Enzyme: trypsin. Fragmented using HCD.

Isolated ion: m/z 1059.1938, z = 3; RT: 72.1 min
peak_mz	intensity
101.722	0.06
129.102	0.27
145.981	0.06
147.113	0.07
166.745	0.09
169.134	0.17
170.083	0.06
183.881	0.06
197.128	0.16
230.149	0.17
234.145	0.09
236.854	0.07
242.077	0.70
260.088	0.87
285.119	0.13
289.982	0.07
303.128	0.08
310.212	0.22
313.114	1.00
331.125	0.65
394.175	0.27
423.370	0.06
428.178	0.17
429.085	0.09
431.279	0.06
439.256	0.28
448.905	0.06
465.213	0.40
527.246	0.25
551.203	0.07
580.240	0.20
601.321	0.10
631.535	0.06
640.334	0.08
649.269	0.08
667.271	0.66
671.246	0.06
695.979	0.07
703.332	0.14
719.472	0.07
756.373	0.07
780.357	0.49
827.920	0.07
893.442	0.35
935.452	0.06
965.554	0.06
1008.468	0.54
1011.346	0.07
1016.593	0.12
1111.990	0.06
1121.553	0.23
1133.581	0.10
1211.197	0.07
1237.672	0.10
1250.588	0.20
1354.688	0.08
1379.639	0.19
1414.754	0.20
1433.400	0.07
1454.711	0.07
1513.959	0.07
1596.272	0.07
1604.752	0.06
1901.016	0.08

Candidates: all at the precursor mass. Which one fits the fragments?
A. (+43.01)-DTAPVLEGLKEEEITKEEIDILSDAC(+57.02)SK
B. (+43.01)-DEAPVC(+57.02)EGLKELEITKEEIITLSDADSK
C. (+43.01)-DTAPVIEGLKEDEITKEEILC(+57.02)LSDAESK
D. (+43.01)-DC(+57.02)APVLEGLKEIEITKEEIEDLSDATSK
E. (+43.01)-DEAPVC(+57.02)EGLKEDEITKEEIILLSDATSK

The answer is (+43.01)-DTAPVLEGLKEEEITKEEIDILSDAC(+57.02)SK, option A. Tally of matched b and y ions: 18 for A, 2 for B, 8 for C, 2 for D and 2 for E.

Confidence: very high
Fragment assignments: 313.114 is b3-H2O; 260.088 is b2; 242.077 is b2-H2O; 667.271 is y6; 331.125 is b3; 1008.468 is y9; 780.357 is y7; 465.213 is y4; 893.442 is y8; 439.256 is internal-PVLE; 394.175 is y3; 129.102 is y1-H2O; 527.246 is b5; 1121.553 is y10; 310.212 is internal-PVL; 1250.588 is y11; 580.240 is y5; 1379.639 is y12; 428.178 is b4; 169.134 is internal-PV-CO; 230.149 is internal-TK; 197.128 is internal-PV; 234.145 is y2; 303.128 is a3; 640.334 is b6; 1454.711 is b13; 147.113 is y1